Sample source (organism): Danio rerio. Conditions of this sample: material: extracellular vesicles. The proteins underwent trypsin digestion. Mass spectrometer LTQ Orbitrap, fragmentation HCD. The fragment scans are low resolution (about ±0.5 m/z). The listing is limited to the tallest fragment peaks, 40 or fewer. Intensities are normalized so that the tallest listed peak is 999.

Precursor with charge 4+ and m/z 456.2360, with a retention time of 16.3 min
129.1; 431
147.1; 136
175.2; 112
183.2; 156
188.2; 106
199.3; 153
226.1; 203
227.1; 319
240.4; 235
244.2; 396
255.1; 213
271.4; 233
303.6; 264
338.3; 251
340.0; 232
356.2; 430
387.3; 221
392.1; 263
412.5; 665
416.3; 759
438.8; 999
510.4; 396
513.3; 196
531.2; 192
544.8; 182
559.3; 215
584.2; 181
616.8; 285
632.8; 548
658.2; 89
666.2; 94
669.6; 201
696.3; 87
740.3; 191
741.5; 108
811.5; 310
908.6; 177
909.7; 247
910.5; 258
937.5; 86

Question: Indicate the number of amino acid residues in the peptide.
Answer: The peptide has 17 residues.

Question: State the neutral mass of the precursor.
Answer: Mass (neutral) 1820.915 Da, computed as (m/z − 1.00728) × 4.

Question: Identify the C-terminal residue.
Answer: Lysine [K].

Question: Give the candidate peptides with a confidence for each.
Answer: {"TKEEAPEEPAAEKPAPK": 0.99}

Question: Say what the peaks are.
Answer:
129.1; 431 y1-H2O
147.1; 136 y1
175.2; 112 ?
183.2; 156 ?
188.2; 106 ?
199.3; 153 ?
226.1; 203 y2-H2O
227.1; 319 ?
240.4; 235 ?
244.2; 396 y2
255.1; 213 ?
271.4; 233 ?
303.6; 264 y9^3
338.3; 251 ?
340.0; 232 ?
356.2; 430 ?
387.3; 221 ?
392.1; 263 ?
412.5; 665 y4
416.3; 759 ?
438.8; 999 ?
510.4; 396 y10-H2O^2
513.3; 196 ?
531.2; 192 ?
544.8; 182 ?
559.3; 215 b5
584.2; 181 y11^2
616.8; 285 ?
632.8; 548 y12^2 or b12-H2O^2
658.2; 89 ?
666.2; 94 ?
669.6; 201 ?
696.3; 87 ?
740.3; 191 ?
741.5; 108 ?
811.5; 310 y8
908.6; 177 y9
909.7; 247 ?
910.5; 258 ?
937.5; 86 ?

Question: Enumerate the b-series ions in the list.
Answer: b5.

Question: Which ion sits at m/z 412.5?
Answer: You are looking at y4 at m/z 412.5, which corresponds to the last 4 residues (PAPK), charge 1+.

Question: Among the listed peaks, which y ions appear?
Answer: y1, y2, y4, y8, y9 and y11.